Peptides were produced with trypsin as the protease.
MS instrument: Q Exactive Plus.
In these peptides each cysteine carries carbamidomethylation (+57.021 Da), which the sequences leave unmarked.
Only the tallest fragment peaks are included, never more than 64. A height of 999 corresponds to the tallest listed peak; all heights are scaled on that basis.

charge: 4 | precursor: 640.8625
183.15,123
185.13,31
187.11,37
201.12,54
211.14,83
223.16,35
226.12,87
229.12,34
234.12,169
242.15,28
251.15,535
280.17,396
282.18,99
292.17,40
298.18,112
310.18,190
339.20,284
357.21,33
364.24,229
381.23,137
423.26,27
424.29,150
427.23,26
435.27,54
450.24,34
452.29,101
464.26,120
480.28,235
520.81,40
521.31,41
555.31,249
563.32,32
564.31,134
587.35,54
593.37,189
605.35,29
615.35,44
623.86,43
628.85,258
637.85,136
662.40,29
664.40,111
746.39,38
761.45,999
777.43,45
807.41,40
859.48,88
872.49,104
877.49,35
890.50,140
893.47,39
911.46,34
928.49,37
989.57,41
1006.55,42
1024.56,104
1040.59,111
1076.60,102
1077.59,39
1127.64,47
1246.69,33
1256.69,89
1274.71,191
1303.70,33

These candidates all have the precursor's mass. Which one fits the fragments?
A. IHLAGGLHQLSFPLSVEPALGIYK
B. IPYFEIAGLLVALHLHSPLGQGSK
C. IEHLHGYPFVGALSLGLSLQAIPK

(A)
Compare the matched b and y ions: 22 for A, 1 for B and 1 for C.

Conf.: very high
Peak assignments:
183.15 → int(PL-CO)
185.13 → int(LA)
187.11 → int(SV)
201.12 → int(LS)
211.14 → int(PL)
223.16 → a2
229.12 → int(VE)
242.15 → int(QL)
251.15 → b2
280.17 → int(PLS-H2O)
282.18 → int(PAL)
292.17 → y2-H2O
298.18 → int(PLS)
310.18 → y2
339.20 → int(PALG)
364.24 → b3
381.23 → y7++
423.26 → y3
435.27 → b4
452.29 → int(PALGI)
464.26 → b9++
480.28 → y4
520.81 → b10++
521.31 → b10++ isotope
555.31 → b11-H2O++
564.31 → b11++
593.37 → y5
615.35 → int(PALGIY)
628.85 → b12-H2O++
637.85 → b12++
662.40 → b7
664.40 → y6
761.45 → y7
777.43 → b15-H2O++
872.49 → y8-H2O
890.50 → y8
989.57 → y9
1006.55 → y18++
1040.59 → b10
1076.60 → y10
1127.64 → b11
1256.69 → b12-H2O
1274.71 → b12